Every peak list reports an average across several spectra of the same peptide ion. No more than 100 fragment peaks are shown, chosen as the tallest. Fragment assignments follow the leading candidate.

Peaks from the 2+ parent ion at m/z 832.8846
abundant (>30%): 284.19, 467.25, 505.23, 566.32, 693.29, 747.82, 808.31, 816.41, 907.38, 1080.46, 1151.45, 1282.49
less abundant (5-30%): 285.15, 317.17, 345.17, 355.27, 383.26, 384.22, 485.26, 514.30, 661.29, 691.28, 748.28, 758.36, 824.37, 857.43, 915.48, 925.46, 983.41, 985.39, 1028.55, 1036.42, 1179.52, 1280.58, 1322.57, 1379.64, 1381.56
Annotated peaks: 505.23 [y5]; 693.29 [y7]; 808.31 [y8]; 907.38 [y9]; 1036.42 [y10]; 1151.45 [y11]; 1282.49 [y12]; 1381.56 [y13]; 691.28 [y13^2]; 747.82 [y14^2]; 284.19 [b3]; 383.26 [b4]; 514.30 [b5]; 758.36 [b7]; 857.43 [b8]; 355.27 [a4]
Leading candidate: AVLVMDEVDGMSAGDR
Probability: 0.99
Close rivals: none
Mods: none
Molecular formula: C67H113N19O26S2
Calculated mass: 1663.7546 Da
Intensity explained: 48%
Cleavages seen: 9 of 15
Residues the ladder does not order: A1-V2, G10-M11, S12-R16

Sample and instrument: Sampled organism(s): Zea mays. The method of fragmentation was CID.